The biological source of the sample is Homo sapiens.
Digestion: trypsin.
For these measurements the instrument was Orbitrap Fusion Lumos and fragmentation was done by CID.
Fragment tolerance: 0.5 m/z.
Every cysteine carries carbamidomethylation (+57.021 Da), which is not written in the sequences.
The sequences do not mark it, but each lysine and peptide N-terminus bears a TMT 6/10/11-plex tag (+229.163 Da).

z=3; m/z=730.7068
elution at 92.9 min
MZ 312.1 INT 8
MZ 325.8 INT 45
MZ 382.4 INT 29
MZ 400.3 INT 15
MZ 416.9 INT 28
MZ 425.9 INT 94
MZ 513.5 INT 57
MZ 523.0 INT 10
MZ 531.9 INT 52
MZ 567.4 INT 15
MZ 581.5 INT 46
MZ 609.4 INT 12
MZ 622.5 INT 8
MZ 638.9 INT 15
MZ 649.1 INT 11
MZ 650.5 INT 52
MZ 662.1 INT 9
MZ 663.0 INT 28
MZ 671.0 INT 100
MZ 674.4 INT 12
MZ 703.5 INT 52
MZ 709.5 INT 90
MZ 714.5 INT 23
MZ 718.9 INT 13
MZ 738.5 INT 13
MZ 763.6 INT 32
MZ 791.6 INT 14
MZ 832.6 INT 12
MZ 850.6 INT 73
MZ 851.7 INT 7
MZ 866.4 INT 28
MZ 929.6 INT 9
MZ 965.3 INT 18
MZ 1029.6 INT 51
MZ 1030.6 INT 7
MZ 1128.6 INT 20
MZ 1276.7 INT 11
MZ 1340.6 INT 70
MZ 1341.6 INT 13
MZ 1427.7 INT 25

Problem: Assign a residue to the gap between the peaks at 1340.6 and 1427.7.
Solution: That is a gap of 87.1, so it matches serine (S) (residue mass 87.0).

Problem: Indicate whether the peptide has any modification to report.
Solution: Yes, it carries oxidation on M13.

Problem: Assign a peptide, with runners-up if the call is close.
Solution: {"GILHLSPDVYQEM[Oxidation]EASR": "very strong"}

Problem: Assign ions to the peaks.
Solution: 325.8 (b4^2+), 382.4 (b2-H2O or b5^2+), 400.3 (b2), 425.9 (b6^2+), 513.5 (b3), 523.0 (b8-H2O^2+), 531.9 (b8^2+), 581.5 (b9^2+), 609.4 (y5), 650.5 (b4), 662.1 (y11-H2O^2+), 663.0 (b10^2+), 671.0 (y11^2+), 714.5 (y12^2+), 738.5 (y6), 763.6 (b5), 791.6 (b12^2+), 832.6 (b6-H2O), 850.6 (b6), 851.7 (b6 13C), 866.4 (y7), 929.6 (b14^2+ or b7-H2O), 965.3 (b15^2+), 1029.6 (y8), 1030.6 (y8 13C), 1128.6 (y9), 1340.6 (y11), 1341.6 (y11 13C), 1427.7 (y12)

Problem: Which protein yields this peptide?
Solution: Double-stranded RNA-binding protein Staufen homolog 2 (STAU2, Q9NUL3), residues 411 to 427.

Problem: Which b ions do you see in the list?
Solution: b2, b3, b4, b5, b6, b8, b9, b10, b12 and b15.

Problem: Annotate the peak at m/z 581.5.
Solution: m/z 581.5 corresponds to b9^2+, i.e. the first 9 residues (GILHLSPDV), charge 2+.

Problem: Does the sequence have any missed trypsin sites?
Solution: Missed sites: 0.